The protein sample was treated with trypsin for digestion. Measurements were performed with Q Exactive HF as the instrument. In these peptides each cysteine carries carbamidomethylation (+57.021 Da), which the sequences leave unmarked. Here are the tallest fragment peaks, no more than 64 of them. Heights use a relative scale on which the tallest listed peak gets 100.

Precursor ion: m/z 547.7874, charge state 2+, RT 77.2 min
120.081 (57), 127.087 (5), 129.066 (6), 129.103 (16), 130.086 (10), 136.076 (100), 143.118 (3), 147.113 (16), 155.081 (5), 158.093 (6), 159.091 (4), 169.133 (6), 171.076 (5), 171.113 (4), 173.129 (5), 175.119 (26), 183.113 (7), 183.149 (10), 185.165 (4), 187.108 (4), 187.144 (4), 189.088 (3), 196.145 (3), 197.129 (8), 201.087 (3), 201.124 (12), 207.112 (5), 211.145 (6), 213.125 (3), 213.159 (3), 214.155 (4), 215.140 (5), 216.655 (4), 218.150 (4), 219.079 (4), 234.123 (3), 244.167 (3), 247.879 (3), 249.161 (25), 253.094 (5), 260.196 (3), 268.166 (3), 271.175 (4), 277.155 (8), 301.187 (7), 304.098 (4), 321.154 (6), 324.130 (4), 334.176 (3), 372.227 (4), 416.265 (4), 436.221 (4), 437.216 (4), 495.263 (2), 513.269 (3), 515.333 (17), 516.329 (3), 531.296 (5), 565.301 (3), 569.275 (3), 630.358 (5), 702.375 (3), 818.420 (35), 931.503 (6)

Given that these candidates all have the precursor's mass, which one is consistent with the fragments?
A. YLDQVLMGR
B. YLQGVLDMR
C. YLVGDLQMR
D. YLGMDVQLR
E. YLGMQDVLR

D, i.e. YLGMDVQLR. Matched ions (b and y): 4 for A, 4 for B, 4 for C, 8 for D and 6 for E.

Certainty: very high, 99%
Interpreted peaks: 136.076 [Imm-Y], 818.420 [y7], 175.119 [y1], 249.161 [a2], 515.333 [y4], 277.155 [b2], 931.503 [y8], 158.093 [y1-NH3], 630.358 [y5], 416.265 [y3], 271.175 [y2-NH3], 304.098 [int GMD], 171.113 [int LG], 334.176 [b3], 143.118 [int LG-CO]